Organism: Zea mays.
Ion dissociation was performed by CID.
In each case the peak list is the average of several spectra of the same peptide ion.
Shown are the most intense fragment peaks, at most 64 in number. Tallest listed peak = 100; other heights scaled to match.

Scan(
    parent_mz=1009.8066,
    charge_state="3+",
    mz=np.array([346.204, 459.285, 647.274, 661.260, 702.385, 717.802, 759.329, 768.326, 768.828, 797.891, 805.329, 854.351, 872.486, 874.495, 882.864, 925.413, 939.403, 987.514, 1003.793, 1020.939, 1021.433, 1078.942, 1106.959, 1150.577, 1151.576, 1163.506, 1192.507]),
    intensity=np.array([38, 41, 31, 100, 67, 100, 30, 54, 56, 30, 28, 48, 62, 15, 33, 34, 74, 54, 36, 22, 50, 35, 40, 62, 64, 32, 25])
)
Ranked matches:
* DHDWHIQASC(cam)AITGDGLYDGLGWIAQK: 0.90
PTMs: carbamidomethylation on C10
Elemental formula: C134H195N37O42S
Calculated mass: 3026.3981 Da
Share of listed intensity explained: 84%
Backbone bonds with an ion: 12 of 26
Ion assignments: b11^2 = 661.260; b12^2 = 717.802; b17^2 = 939.403; y6 = 702.385; y10 iso1 = 1151.576; y10 = 1150.577; y8 = 872.486; b13^2 iso1 = 768.828; b13^2 = 768.326; y9 = 987.514; b18^2 iso1 = 1021.433; b15^2 = 854.351; y4 = 459.285; b20^2 = 1106.959; y3 = 346.204; parent-H2O^3 = 1003.793; b16^2 = 882.864; b21^2 = 1163.506; b13-H2O^2 = 759.329; b18^2 = 1020.939